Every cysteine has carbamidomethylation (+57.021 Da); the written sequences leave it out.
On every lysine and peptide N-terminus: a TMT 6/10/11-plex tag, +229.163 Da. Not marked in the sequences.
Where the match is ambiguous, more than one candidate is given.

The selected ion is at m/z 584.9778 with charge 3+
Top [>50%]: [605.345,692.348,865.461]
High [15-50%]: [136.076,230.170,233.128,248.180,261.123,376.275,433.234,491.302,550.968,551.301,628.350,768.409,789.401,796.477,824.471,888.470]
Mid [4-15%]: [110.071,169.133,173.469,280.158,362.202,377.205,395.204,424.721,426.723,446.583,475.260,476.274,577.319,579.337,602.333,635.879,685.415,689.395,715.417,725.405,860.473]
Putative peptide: M(+15.99)VTDPVPYNDK
P(correct): 99%
Mods: oxidation on M1
Elemental formula: C72[13C]8H127N15[15N]2O24S
Calculated mass: 1751.9170 Da
Precursor mass error: -3.1 ppm
Cleavages seen: 10 of 10
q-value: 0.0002
Protein match: Isocitrate dehydrogenase [NAD] subunit 2, mitochondrial (CTHT_0033640, G0S5U4)
Protein positions: 258-268
Residues the ladder does not order: none
Annotation:
mz,ion
376.275,y1
491.302,y2
605.345,y3
768.409,y4
865.461,y5
433.234,y5(2+)
377.205,b1
476.274,b2
577.319,b3
692.348,b4
789.401,b5
888.470,b6
424.721,y5-NH3(2+)
628.350,b4-CH4SO
725.405,b5-CH4SO
824.471,b6-CH4SO
860.473,a6
233.128,int(PY-CO)
261.123,int(PY)
136.076,imm. Y
230.170,intact tag

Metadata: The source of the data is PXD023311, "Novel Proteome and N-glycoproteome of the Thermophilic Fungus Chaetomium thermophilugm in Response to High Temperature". Biological source: Thermochaetoides thermophila. Experimental condition: strain: CGMCC 3.17990; material: mycelium; medium: CCM medium; time: 3 days growth; temperature: 30, 50 and 55 °C mixed in one TMT set; fraction: 15. Proteins were subjected to digestion with trypsin. Setup: Q Exactive Plus, HCD.